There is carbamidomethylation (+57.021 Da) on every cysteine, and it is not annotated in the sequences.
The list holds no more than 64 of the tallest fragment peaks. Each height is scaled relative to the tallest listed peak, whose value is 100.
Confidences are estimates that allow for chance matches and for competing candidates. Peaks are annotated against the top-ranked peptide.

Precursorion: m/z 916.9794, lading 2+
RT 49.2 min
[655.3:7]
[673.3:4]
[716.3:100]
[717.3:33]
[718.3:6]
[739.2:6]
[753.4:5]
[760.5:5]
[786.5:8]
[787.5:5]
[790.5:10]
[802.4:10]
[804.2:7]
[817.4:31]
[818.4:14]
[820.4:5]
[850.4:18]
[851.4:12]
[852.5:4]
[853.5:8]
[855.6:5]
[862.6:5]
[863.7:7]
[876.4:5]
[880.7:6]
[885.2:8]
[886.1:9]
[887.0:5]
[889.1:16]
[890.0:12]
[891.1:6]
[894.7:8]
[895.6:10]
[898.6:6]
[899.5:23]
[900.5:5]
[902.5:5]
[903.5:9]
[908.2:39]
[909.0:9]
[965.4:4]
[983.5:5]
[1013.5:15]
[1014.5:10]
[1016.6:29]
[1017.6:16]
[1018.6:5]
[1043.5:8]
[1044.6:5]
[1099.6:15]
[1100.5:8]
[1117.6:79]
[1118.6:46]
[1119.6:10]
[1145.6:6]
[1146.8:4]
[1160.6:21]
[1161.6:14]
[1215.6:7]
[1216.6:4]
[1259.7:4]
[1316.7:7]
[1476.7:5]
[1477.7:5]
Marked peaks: y7 at 716.3, y7 isotope at 717.3, b7 at 790.5, y8 at 817.4, y8 isotope at 818.4, b8 at 903.5, precursor-H2O^2+ at 908.2, b9 at 1016.6, b9 isotope at 1017.6, y10 at 1043.5, y10 isotope at 1044.6, b10-H2O at 1099.6, b10-H2O isotope at 1100.5, b10 at 1117.6, b10 isotope at 1118.6
Plausible peptides: {"HLDVPDIIITPPTPTGM[+15.9949]": "very likely, 90%"}
Elemental formula: C82H133N19O26S
Calculated mass: 1831.9390 Da
Intensity explained: 53%
Backbone bonds with an ion: 4 of 16
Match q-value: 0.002
Peptide ends: one end was not made by the enzyme

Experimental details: Sample conditions: run type: standard; material: synthetic tryptic peptide pool. MS instrument: Orbitrap Fusion ETD | fragmentation: CID. Fragments were measured at unit resolution, so match them within 0.5 m/z. Material: synthetic peptides.